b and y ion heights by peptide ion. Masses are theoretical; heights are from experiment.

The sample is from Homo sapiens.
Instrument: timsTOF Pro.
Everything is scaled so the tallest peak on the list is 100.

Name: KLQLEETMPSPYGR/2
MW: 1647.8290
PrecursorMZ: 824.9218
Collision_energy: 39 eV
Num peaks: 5
370.245 83 b3
676.341 100 y6
807.382 84 y7
908.429 60 y8
1166.515 51 y10

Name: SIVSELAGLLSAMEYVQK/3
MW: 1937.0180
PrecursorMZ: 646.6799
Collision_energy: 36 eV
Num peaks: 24
201.123 27 b2
275.171 40 y2
300.192 45 b3
374.240 26 y3
387.224 42 b4
516.266 20 b5
534.773 16 y9++
537.303 64 y4
629.350 43 b6
666.346 78 y5
700.388 31 b7
711.887 46 y13++
757.409 77 b8
797.386 67 y6
868.423 69 y7
869.458 14 y16++
870.493 20 b9
955.455 100 y8
1068.539 31 y9
1070.609 6 b11
1141.646 4 b12
1181.623 17 y10
1238.645 15 y11
1309.682 14 y12

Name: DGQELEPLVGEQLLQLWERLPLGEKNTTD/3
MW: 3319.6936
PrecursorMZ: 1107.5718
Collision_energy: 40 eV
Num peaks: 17
301.114 51 b3
354.164 29 y6++
430.157 28 b4
543.241 60 b5
672.284 100 b6
779.897 42 y13++
882.420 25 b8
974.479 59 y9
981.489 32 b9
1077.581 84 y18++
1170.613 56 y20++
1276.690 45 y22++
1279.187 45 b22++
1325.216 45 y23++
1389.737 69 y24++
1510.801 10 y26++
1649.838 6 b15

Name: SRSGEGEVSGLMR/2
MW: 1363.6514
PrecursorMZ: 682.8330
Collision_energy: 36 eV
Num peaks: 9
517.237 91 b5
563.297 100 y5
574.258 56 b6
703.301 66 b7
791.408 31 y7
848.429 78 y8
946.422 41 b10
1034.494 9 y10
1121.526 39 y11

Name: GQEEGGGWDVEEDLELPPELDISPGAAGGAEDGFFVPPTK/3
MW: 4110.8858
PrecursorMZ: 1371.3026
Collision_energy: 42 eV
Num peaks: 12
442.266 58 y4
809.399 47 y17++
852.915 48 y18++
909.457 62 y19++
1015.412 45 b10
1023.513 54 y21++
1136.560 52 y23++
1136.562 45 y10
1185.087 100 y24++
1241.629 57 y25++
1388.524 22 b13
1630.650 27 b15

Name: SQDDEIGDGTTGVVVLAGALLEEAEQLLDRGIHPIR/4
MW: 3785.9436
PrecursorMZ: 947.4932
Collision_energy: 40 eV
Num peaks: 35
216.098 23 b2
331.125 47 b3
385.256 17 y3
424.764 43 y7++
446.152 25 b4
482.278 26 y8++
522.315 24 y4
575.194 53 b5
595.362 50 y10++
659.391 17 y11++
688.278 41 b6
723.912 25 y12++
745.300 18 b7
759.431 29 y13++
823.952 26 y14++
848.521 24 y7
860.327 60 b8
888.474 52 y15++
917.348 10 b9
945.016 21 y16++
1001.558 38 y17++
1018.396 28 b10
1037.076 20 y18++
1065.587 100 y19++
1101.105 65 y20++
1119.444 29 b11
1157.647 33 y21++
1176.465 19 b12
1207.182 20 y22++
1256.716 6 y23++
1275.534 28 b13
1306.250 29 y24++
1334.761 22 y25++
1374.602 35 b14
1473.670 30 b15

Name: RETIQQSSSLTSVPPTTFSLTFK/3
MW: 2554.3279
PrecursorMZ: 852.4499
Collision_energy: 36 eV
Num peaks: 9
395.229 43 y3
569.811 79 y10++
616.318 98 b11++
713.385 59 y13++
843.432 42 b7
1017.496 54 b9
1041.562 100 y9
1138.614 58 y10
1417.728 54 b13

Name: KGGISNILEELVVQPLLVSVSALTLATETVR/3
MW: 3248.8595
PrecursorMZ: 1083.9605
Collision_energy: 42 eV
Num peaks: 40
375.235 24 y3
504.278 22 y4
521.282 33 b10++
577.824 26 b11++
605.325 73 y5
627.359 54 b12++
670.388 36 b7
676.362 86 y6
676.893 44 b13++
723.912 33 y14++
740.922 92 b14++
780.454 4 y15++
783.472 28 b8
789.446 100 y7
789.448 22 b15++
845.991 30 b16++
885.522 18 y17++
890.494 39 y8
902.533 20 b17++
912.515 54 b9
949.552 46 y18++
952.067 23 b18++
995.583 24 b19++
999.086 35 y19++
1003.578 24 y9
1041.557 12 b10
1045.117 20 b20++
1074.615 25 y10
1088.633 49 b21++
1124.152 30 b22++
1154.642 4 b11
1161.647 32 y11
1180.694 13 b23++
1231.217 25 b24++
1253.710 46 b12
1347.748 8 y13
1352.778 18 b13
1373.802 14 b27++
1480.837 21 b14
1559.900 20 y15

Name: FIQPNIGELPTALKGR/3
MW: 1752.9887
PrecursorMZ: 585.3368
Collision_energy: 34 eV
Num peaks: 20
360.235 66 y3
371.732 64 y7++
389.218 77 b3
428.274 39 y8++
473.319 40 y4
521.306 48 y10++
544.357 38 y5
577.848 57 y11++
634.870 79 y12++
645.404 24 y6
683.396 40 y13++
742.457 100 y7
747.425 50 y14++
770.420 12 b7
855.541 55 y8
899.462 44 b8
984.584 23 y9
1041.605 52 y10
1154.689 23 y11
1268.732 5 y12

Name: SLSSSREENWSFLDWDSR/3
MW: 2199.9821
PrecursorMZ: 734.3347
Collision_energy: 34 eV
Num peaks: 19
377.178 64 y3
469.722 6 y7++
563.257 78 y4
618.321 6 b6
632.284 57 b11++
678.284 90 y5
747.363 46 b7
762.360 62 b13++
791.368 100 y6
792.342 41 y12++
876.406 32 b8
938.437 14 y7
957.424 6 y15++
990.449 53 b9
1000.940 61 y16++
1025.469 40 y8
1176.528 38 b10
1211.548 36 y9
1263.560 53 b11

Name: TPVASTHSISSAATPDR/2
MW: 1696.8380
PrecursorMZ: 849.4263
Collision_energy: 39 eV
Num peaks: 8
456.245 55 b5
488.246 100 y4
694.352 53 b7
804.385 66 y8
917.469 35 y9
1004.501 75 y10
1141.560 52 y11
1242.607 74 y12